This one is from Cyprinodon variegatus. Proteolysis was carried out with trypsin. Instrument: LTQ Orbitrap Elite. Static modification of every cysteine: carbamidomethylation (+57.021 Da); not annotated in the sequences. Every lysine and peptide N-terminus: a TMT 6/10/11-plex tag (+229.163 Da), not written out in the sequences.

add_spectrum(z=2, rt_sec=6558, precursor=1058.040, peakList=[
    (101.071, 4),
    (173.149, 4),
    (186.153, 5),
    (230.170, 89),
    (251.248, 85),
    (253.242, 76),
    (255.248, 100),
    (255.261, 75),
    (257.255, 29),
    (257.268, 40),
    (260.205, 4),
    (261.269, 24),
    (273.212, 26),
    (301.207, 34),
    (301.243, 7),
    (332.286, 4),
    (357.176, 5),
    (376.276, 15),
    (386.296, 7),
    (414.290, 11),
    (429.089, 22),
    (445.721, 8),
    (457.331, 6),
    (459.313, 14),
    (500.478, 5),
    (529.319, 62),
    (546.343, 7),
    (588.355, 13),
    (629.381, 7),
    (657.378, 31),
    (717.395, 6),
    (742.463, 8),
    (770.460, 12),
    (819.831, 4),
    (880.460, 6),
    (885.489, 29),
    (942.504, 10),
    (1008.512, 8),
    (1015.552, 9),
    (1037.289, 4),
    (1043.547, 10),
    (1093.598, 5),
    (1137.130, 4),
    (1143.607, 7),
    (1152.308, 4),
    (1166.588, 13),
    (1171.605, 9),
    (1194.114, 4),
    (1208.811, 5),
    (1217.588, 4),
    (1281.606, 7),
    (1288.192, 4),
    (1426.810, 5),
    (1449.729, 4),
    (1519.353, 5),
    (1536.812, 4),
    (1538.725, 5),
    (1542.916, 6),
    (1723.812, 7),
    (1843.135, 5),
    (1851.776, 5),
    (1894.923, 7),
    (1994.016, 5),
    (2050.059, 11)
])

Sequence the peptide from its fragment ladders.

The precursor's neutral mass is 2114.065 Da, given m/z 1058.040 and charge 2+.

The b series goes from the N-terminus, and its starting value is a proton (1.007):
b1 301.207: +300.200 = A with the terminal +229.16
b2 414.290: +113.083 = L/I
b3 529.319: +115.029 = D
b4 657.378: +128.059 = Q
b5 770.460: +113.082 = L/I
b6 885.489: +115.029 = D
b7 942.504: +57.015 = G
b8 1043.547: +101.043 = T
b9 1171.605: +128.058 = Q
Subtract the last b ion from the whole peptide (MH+, less water): 925.46 = an unread stretch

Reading, N- to C-terminus: ALDQLDGTQ[925.46] (unresolved stretches are given as masses). Leu and Ile weigh the same, so both are written L.

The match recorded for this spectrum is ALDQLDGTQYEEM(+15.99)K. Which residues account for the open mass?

- YEEM(+15.99)K(+229.16): calculated 925.442, observed 925.46
Total: 2114.061 Da calculated, 2114.065 Da from the precursor.

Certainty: 99%
Fragment assignments: {"y1": 376.276, "b1": 301.207, "b2": 414.290, "b3": 529.319, "b4": 657.378, "b5": 770.460, "b6": 885.489, "b7": 942.504, "b8": 1043.547, "b9": 1171.605, "y2-CH4SO": 459.313, "y3-CH4SO": 588.355, "y4-CH4SO": 717.395, "y5-CH4SO": 880.460, "y8-CH4SO": 1166.588, "y9-CH4SO": 1281.606, "a1": 273.212, "a2": 386.296, "a4": 629.381, "a5": 742.463, "int(LDQ)": 357.176, "immonium Q": 101.071, "whole tag": 230.170}